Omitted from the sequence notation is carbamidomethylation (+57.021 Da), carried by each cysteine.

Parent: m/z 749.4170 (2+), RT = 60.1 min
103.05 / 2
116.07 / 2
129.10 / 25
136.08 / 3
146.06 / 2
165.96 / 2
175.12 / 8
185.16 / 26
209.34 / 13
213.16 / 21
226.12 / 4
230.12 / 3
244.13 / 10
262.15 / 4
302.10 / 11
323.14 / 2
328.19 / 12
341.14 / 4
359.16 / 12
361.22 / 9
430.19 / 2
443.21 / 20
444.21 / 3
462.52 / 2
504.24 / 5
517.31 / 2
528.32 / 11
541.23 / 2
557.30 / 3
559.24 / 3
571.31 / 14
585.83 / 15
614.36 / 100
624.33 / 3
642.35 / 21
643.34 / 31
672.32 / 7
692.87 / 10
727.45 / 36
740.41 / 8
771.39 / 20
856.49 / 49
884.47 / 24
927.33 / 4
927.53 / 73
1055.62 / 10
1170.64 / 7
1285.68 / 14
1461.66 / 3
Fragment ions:
- y1, 175.12
- y2, 262.15
- y3, 361.22
- y5, 517.31
- y6, 614.36
- y7, 727.45
- y8, 856.49
- y9, 927.53
- y10, 1055.62
- y10++, 528.32
- y11, 1170.64
- y11++, 585.83
- y12, 1285.68
- y12++, 643.34
- y13++, 692.87
- b2, 213.16
- b3, 328.19
- b4, 443.21
- b5, 571.31
- b6, 642.35
- b7, 771.39
- b8, 884.47
- b6-H2O, 624.33
- a2, 185.16
- precursor-H2O++, 740.41
- int. DK, 244.13
- int. DDK, 359.16
- int. DDKA, 430.19
- int. DKAE, 444.21
Likeliest peptide: LVDDKAELPGVVSR
Conf.: confident
Mods: none
Calculated monoisotopic mass: 1496.8199 Da
Precursor error: -0.3 ppm
Intensity explained: 85%
Bond coverage: 12 of 13
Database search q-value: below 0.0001
Protein's organism: Liquorilactobacillus hordei
Precursor neutral mass: 1496.819 Da
Stretches of unproven order: G10-V11

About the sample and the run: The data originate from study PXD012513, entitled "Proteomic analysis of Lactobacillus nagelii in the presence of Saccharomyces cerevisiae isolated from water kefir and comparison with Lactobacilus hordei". Label-free proteomics of water kefir lactic acid bacteria (Lactobacillus nagelii and Lactobacillus hordei) grown alone or in co-culture with Saccharomyces cerevisiae, to predict metabolic exchange between bacteria and yeast. Cultures were grown in water kefir medium for 10 h in triplicate; this dataset holds a single-culture L. hordei run. Digestion: trypsin. Mass spectrometer: Q Exactive HF. Fragmentation method: HCD.